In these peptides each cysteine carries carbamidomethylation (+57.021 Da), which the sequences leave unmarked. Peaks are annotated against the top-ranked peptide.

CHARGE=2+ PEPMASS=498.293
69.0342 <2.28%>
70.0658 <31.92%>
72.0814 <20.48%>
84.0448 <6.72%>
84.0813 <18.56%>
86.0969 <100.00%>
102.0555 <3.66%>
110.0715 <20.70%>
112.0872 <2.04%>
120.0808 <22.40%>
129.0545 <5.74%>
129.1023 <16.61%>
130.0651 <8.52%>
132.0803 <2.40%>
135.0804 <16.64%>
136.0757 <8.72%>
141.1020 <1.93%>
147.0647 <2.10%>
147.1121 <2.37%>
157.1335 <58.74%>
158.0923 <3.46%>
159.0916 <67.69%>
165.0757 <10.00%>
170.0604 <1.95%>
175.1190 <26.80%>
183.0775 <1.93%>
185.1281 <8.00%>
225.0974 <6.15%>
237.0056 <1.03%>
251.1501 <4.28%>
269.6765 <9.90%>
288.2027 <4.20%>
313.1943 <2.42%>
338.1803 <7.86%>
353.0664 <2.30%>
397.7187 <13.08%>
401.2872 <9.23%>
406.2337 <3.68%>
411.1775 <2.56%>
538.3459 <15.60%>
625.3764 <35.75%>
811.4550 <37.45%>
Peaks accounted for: 175.1190 [y1 +R], 288.2027 [y2 +L], 401.2872 [y3 +L], 538.3459 [y4 +H], 269.6765 [y4²⁺], 625.3764 [y5 +S], 313.1943 [y5²⁺], 811.4550 [y6 +W], 406.2337 [y6²⁺], 185.1281 [b2 +AI], 158.0923 [y1-NH3], 397.7187 [y6-NH3²⁺], 157.1335 [a2], 225.0974 [int SH], 251.1501 [int HL], 338.1803 [int SHL], 411.1775 [int WSH], 86.0969 [Imm-L/I], 110.0715 [Imm-H], 112.0872 [Imm-R-NH3], 159.0916 [Imm-W]
Likeliest peptide: AIWSHLLR
How sure: 99%
Competing matches: none
Formula: C47H74N14O10; Theoretical neutral mass: 994.5712 Da; Backbone bonds with an ion: 6 of 7; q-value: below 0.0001; Source protein: Sterol 14-demethylase (CYP51G1, Q9SAA9); Location: 445-452; Organism: Arabidopsis thaliana; Order taken from the database: A1-I2

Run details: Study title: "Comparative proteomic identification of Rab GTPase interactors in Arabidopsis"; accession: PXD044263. The sample is from Arabidopsis thaliana. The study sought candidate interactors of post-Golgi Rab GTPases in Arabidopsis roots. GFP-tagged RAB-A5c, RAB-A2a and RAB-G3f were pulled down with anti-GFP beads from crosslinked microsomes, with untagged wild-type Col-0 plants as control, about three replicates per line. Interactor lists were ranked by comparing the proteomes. Sample details: strain: Col-0; material: roots; treatment: naphthyl acetic acid; dose: 5 µM; time: 3 days after treatment (17 days growth); medium: 0.3x Murashige and Skoog, 1% sucrose, liquid; extract: anti-GFP co-immunoprecipitation of crosslinked microsomes. The proteins underwent trypsin digestion. Instrument used: Q Exactive.